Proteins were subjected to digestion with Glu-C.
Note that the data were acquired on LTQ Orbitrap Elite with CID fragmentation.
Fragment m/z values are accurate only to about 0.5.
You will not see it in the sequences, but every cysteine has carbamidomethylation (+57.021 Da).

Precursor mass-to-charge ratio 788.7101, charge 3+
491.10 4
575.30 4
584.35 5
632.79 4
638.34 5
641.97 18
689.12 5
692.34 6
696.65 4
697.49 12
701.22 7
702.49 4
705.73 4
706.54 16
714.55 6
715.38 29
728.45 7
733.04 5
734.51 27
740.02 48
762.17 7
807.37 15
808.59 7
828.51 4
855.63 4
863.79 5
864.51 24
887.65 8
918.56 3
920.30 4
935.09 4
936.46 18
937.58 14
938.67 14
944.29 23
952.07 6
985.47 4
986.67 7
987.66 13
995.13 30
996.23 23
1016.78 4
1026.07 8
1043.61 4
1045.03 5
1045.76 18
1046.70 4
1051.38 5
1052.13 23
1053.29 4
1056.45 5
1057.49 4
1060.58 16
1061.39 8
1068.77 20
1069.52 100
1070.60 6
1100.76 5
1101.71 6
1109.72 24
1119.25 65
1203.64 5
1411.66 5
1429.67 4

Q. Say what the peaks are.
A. 491.10: y4 | 638.34: y5 +F | 1056.45: y8 +RFD | 1203.64: y9 +F | 887.65: y14^2+ | 944.29: y15^2+ +L | 1068.77: y17^2+ +SY | 692.34: b6 | 807.37: b7 +D | 936.46: b8 +E | 733.04: b12^2+ | 740.02: b18^3+ | 1057.49: y8 isotope

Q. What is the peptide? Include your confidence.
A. KVSYLTDEPKFRFDFNNDE 0.99

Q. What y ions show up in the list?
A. y4, y5, y8, y9, y14, y15 and y17.

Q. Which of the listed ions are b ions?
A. b6, b7, b8, b12 and b18.

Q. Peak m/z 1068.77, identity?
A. m/z 1068.77 is assigned as y17^2+, that is, the last 17 residues (SYLTDEPKFRFDFNNDE), charge 2+.